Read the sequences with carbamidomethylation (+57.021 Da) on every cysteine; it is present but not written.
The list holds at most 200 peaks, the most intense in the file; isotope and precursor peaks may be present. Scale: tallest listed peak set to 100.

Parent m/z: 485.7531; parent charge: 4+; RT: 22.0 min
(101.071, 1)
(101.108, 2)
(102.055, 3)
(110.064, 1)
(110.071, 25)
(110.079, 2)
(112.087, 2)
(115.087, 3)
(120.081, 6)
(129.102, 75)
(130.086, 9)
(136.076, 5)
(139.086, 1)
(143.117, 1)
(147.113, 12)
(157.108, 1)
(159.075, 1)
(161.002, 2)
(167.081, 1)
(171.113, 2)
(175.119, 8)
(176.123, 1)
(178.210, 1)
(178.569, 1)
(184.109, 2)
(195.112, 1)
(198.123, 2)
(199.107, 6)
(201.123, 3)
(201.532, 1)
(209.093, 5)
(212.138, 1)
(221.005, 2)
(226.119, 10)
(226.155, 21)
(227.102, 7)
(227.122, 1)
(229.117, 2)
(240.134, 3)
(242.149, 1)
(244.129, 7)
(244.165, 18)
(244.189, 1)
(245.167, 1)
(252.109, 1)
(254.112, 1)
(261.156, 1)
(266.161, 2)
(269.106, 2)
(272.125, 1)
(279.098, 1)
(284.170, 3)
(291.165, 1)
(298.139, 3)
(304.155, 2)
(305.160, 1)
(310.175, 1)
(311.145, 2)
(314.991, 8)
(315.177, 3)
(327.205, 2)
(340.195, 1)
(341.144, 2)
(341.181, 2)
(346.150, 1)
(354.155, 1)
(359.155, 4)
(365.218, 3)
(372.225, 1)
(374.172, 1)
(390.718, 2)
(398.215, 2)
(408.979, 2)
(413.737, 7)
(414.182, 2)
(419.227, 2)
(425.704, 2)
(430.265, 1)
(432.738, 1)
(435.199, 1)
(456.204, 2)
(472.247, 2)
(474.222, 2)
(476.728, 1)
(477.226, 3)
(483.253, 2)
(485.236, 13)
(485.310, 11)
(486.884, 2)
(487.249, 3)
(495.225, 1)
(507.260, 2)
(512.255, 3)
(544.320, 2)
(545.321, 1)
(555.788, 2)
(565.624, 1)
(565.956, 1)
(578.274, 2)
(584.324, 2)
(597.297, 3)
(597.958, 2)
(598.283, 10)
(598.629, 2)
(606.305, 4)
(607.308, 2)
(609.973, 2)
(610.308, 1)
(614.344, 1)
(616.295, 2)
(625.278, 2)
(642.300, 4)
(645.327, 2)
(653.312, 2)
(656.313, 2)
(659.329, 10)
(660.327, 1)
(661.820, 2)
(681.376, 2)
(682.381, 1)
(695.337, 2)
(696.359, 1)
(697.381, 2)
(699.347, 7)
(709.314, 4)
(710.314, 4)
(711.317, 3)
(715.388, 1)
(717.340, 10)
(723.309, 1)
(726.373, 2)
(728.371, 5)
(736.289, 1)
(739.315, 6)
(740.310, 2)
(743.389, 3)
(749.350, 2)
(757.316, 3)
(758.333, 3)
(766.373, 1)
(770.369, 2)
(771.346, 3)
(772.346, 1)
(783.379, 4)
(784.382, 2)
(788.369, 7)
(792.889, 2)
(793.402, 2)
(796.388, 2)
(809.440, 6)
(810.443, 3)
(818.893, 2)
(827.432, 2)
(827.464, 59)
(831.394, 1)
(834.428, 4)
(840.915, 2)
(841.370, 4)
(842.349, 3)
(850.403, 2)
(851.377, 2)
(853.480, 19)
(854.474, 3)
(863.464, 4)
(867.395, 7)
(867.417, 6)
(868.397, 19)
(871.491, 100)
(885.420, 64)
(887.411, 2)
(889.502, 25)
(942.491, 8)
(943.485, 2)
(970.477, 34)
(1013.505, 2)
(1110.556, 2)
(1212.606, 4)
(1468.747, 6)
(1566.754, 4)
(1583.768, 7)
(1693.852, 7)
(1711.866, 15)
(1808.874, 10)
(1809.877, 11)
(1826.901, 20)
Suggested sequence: IDKDKETPKPEFNNHK, probability 99%
PTMs: none
Chemical formula: C85H134N24O28
Intensity explained: 39%
From protein: Ryanodine receptor 2 (Ryr2, E9Q401)
Species: Mus musculus
Residues whose order the peaks leave open: K5-E6
Peak annotations:
101.108 imm K
102.055 imm E
110.071 imm H
120.081 imm F
129.102 y1-H2O
130.086 y1-NH3
147.113 y1
201.123 a2
229.117 b2
266.161 y2-H2O
284.170 y2
359.155 internal DKD
372.225 internal KDK
374.172 internal PEF
398.215 y3
472.247 b4
487.249 internal DKDK
495.225 y4-NH3
507.260 y8++
512.255 y4
555.788 y9++
597.297 y10-H2O++
598.629 b15+++
606.305 y10++
642.300 y5-NH3
659.329 y5
660.327 y5 iso1
661.820 y11-H2O++
726.373 y12-NH3++
739.315 internal PEFNNH
770.369 y6-H2O
771.346 y6-NH3
772.346 y6-NH3 iso1
783.379 y13-H2O++
788.369 y6
867.417 y7-H2O
868.397 y7-NH3
885.420 y7
1013.505 y8
1110.556 y9
1468.747 y12
1566.754 y13-NH3
1583.768 y13
1693.852 y14-H2O
1711.866 y14
1808.874 y15-H2O
1809.877 y15-H2O iso1
1826.901 y15

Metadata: The material is from Mus musculus. Sample details: material: heart. The protease here was trypsin. Spectra from Q Exactive.